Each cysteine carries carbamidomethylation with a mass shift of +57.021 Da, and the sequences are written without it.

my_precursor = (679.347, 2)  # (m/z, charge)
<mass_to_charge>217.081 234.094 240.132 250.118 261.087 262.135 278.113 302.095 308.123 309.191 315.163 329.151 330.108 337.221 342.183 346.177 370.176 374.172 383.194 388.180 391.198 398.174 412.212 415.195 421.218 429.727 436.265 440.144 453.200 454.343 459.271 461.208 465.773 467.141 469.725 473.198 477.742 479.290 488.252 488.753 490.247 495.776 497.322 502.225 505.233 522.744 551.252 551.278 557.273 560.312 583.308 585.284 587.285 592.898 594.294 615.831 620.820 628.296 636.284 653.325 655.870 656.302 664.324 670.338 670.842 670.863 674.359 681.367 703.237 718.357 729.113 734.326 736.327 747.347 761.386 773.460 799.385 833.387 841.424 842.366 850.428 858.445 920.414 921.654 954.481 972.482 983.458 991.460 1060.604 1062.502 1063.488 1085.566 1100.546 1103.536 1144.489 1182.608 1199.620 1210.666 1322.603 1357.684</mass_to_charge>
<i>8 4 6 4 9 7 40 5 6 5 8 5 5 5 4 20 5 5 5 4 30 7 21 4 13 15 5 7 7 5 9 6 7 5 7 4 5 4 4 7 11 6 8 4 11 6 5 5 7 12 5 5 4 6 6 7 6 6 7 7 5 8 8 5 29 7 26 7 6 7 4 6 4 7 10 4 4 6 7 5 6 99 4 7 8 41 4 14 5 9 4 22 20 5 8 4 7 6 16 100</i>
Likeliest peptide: EKGPIDEVVEDK, 90%
Formula: C58H96N14O23
Monoisotopic mass: 1356.6773 Da
Intensity explained: 12%
Backbone bonds with an ion: 7 of 11
Protein: HesB protein family (CCNA_01934, A0A0H3C942)
Residues: 65-76
Taxon: Caulobacter vibrioides
Neutral mass: 1356.679 Da
Order taken from the database: E1-K2, E7-V8, V9-E10, D11-K12
Matched peaks: 240.132 b2-H2O | 262.135 y2 | 315.163 b3 | 412.212 b4 | 490.247 y4 | 670.338 prec-H2O(2+) | 670.842 prec-NH3(2+) | 718.357 y6 | 833.387 y7 | 850.428 b8-H2O | 1100.546 y10

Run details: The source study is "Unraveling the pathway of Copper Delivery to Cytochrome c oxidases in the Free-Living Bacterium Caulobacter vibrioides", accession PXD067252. Source species: Caulobacter vibrioides NA1000. Enzymatic digestion was performed using trypsin. Instrument of acquisition: timsTOF Pro.